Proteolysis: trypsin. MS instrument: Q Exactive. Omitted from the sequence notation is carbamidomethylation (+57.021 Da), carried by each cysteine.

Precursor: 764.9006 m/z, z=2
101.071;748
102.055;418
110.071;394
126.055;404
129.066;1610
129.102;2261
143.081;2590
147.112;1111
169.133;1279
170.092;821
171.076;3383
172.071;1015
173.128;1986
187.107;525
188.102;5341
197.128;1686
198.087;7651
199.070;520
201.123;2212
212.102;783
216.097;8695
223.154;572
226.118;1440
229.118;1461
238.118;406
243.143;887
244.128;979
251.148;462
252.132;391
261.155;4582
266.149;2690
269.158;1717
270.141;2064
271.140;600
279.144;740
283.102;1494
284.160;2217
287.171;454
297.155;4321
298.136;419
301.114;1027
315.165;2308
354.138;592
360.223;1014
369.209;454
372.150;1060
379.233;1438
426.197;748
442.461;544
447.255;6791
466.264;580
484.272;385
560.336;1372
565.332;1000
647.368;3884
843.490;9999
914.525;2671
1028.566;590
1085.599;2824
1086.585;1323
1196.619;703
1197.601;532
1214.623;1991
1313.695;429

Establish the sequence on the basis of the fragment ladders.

The 2+ precursor at m/z 764.9006 corresponds to a neutral mass of 1527.787 Da.

y series | from C-terminus | start H2O + H+ (19.018):
y1 147.112: +128.094 = K
y2 261.155: +114.043 = N
y3 360.223: +99.068 = V
y4 447.255: +87.032 = S
y5 560.336: +113.081 = L/I
y6 647.368: +87.032 = S
y8 843.490: +196.122 = a gap (could be P + V, in either order)
y9 914.525: +71.035 = A
y10 1028.566: +114.041 = N
y11 1085.599: +57.033 = G
y12 1214.623: +129.024 = E
y13 1313.695: +99.072 = V
From the last y ion to the intact peptide (MH+): 215.10 = a gap (could be N + T, or Q + S, in either order)

The b series is read from the N-terminus and starts from a proton (1.007):
b2 216.097: +215.090 = a gap (could be N + T, or Q + S, in either order)
b3 315.165: +99.068 = V

Together the steps give <gap 215.090>VEGNA<gap 196.122>SLSVNK, with each open stretch written as its mass. Leu and Ile weigh the same, so both are written L.

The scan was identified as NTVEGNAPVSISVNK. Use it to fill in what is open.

The gap of 215.090 is NT, calculated 215.091.
The gap of 196.122 is PV, calculated 196.121.
Total: 1527.789 Da calculated, 1527.787 Da from the precursor.

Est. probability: 99%
Ion assignments:
147.112	y1
261.155	y2
360.223	y3
447.255	y4
560.336	y5
647.368	y6
843.490	y8
914.525	y9
1028.566	y10
1085.599	y11
1214.623	y12
1313.695	y13
216.097	b2
315.165	b3
129.102	y1-H2O
243.143	y2-H2O
244.128	y2-NH3
1196.619	y12-H2O
1197.601	y12-NH3
198.087	b2-H2O
199.070	b2-NH3
297.155	b3-H2O
298.136	b3-NH3
426.197	b4-H2O
188.102	a2
287.171	a3
169.133	internal PV-CO
172.071	internal GN
173.128	internal TV-CO
187.107	internal VS
197.128	internal PV
201.123	internal TV
229.118	internal VE
266.149	internal PVS-H2O
283.102	internal EGN-H2O
284.160	internal PVS
301.114	internal EGN
372.150	internal EGNA
484.272	internal PVSIS
102.055	imm(E)